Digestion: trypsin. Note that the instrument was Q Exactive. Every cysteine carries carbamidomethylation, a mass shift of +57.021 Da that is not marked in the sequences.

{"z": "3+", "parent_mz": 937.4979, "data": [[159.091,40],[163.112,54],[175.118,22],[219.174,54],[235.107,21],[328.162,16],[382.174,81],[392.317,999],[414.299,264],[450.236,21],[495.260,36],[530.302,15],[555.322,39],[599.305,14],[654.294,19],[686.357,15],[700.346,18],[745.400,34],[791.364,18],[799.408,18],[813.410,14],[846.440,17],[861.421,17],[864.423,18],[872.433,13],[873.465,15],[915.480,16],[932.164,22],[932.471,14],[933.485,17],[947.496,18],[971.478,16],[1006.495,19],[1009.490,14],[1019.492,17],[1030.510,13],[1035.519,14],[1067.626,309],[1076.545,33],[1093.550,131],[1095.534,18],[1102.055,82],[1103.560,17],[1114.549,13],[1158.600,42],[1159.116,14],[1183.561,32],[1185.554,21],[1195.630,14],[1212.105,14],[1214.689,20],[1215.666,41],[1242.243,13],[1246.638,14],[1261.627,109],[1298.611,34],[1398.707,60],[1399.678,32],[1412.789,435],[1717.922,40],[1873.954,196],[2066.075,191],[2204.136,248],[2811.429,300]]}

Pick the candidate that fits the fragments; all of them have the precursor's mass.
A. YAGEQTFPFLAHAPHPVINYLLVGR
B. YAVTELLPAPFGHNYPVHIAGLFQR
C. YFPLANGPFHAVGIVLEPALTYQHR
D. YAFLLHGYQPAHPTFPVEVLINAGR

Option D, YAFLLHGYQPAHPTFPVEVLINAGR. The number of matched b and y ions is 3 for A, 2 for B, 3 for C and 17 for D.

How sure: 99%
Ion assignments: 175.12 (y1 +R); 530.30 (y5); 1067.63 (y10); 1214.69 (y11 +F); 1412.79 (y13 +PT); 1717.92 (y16 +PAH); 2066.08 (y19 +GYQ); 1102.06 (y20²⁺ +H); 1158.60 (y21²⁺ +L); 235.11 (b2 +YA); 382.17 (b3 +F); 495.26 (b4 +L); 745.40 (b6 +LH); 1093.55 (b9 +GYQ); 1261.63 (b11 +PA); 1398.71 (b12 +H); 872.43 (b15²⁺ +PTF)